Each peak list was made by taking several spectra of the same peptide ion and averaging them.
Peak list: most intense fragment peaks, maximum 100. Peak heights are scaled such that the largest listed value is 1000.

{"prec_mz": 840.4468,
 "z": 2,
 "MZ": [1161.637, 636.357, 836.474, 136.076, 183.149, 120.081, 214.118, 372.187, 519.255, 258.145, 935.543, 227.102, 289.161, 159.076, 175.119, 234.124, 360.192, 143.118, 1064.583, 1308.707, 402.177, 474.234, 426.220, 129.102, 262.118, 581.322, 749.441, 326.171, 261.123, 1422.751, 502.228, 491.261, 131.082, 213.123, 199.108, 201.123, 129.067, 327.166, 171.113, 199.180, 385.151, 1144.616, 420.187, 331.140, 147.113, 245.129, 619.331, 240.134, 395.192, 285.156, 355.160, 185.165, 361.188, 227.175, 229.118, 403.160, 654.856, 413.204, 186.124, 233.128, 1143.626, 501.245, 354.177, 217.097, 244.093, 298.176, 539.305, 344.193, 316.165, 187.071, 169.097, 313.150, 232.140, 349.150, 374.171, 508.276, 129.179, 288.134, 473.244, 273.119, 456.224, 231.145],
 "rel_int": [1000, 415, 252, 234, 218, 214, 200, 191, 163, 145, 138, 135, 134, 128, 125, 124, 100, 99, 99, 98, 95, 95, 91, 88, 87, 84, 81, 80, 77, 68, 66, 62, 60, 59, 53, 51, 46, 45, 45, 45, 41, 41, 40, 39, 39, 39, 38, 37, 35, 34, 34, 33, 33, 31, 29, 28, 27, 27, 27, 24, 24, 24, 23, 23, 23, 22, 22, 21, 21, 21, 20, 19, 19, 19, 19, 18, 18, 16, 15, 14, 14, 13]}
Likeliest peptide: SAVNFPEVSLPLHGGR (confident)
Mods: none
Molecular formula: C75H118N22O22
Calculated monoisotopic mass: 1678.8791 Da
Bonds covered: 14 of 15
Stretches of unproven order: S1-A2
Assignments: {"120.081": "immonium F", "131.082": "a2", "143.118": "int AV-28", "159.076": "b2", "171.113": "int AV", "175.119": "y1", "186.124": "int VN-28", "199.108": "int PE-28", "201.123": "int SL", "214.118": "int VN", "227.102": "int PE", "229.118": "int EV", "232.140": "y2", "234.124": "int NF-28", "240.134": "b3-18", "245.129": "int FP", "258.145": "b3", "262.118": "int NF", "285.156": "int AVN", "289.161": "y3", "298.176": "int SLP", "326.171": "int PEV", "344.193": "a4", "354.177": "b4-18", "355.160": "b4-17", "361.188": "int VNF", "372.187": "b4", "374.171": "int FPE", "413.204": "int PEVS", "426.220": "y4", "473.244": "int FPEV", "491.261": "a5", "501.245": "b5-18", "502.228": "b5-17", "519.255": "b5", "539.305": "y5", "581.322": "y11(2+)", "619.331": "y6-17", "636.357": "y6", "654.856": "y12(2+)", "749.441": "y7", "836.474": "y8", "935.543": "y9", "1064.583": "y10", "1143.626": "y11-18", "1144.616": "y11-17", "1161.637": "y11", "1308.707": "y12", "1422.751": "y13"}

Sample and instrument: The biological source of the sample is Escherichia coli. Fragmented by HCD.